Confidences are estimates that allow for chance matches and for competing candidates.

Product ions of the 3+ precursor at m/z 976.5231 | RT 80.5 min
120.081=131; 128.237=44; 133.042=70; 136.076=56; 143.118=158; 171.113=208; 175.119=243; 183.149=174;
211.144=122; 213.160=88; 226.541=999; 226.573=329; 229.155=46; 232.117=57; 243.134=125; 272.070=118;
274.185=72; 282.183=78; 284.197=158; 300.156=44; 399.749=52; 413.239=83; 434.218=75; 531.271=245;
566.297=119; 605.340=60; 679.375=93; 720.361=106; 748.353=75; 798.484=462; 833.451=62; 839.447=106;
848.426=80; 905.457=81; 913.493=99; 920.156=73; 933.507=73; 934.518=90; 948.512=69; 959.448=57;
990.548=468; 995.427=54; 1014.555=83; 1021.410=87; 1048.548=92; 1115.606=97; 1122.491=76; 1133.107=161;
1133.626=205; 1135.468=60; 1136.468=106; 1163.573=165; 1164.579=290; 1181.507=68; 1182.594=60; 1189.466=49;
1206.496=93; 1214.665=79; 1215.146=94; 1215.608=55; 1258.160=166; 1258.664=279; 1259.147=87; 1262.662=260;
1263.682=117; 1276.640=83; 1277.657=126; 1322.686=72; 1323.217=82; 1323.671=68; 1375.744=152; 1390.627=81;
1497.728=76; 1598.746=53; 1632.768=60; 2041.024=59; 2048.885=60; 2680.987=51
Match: GILESYGLDPKEHLIFTTDPEKGVLR 50%; alternatively GLLESYGLDPKEHLIFTTDPEKGVLR 50%
The I/L forms fit the peaks equally well.
What each peak is (best match): 990.548 [y17++], 798.484 [y7+], 1258.664 [y22++ isotope], 1262.662 [y11+], 175.119 [y1+], 171.113 [b2+], 1258.160 [y22++], 1133.107 [y20++], 284.197 [b3+], 143.118 [a2+], 1375.744 [y12+], 120.081 [imm F], 720.361 [b7+], 1115.606 [y10+], 679.375 [y12-H2O++], 413.239 [b4+], 1014.555 [y9+], 933.507 [y16-NH3++], 1322.686 [y23++], 833.451 [b8+], 605.340 [internal PKEHL], 136.076 [imm Y], 399.749 [y7++]

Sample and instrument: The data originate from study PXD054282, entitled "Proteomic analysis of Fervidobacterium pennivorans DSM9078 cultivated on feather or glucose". The biological material was derived from Fervidobacterium pennivorans DSM 9078. Conditions of this sample: strain: DSM 9078; genome: CP003260. Proteins were subjected to digestion with trypsin. Spectra from Orbitrap Exploris 480.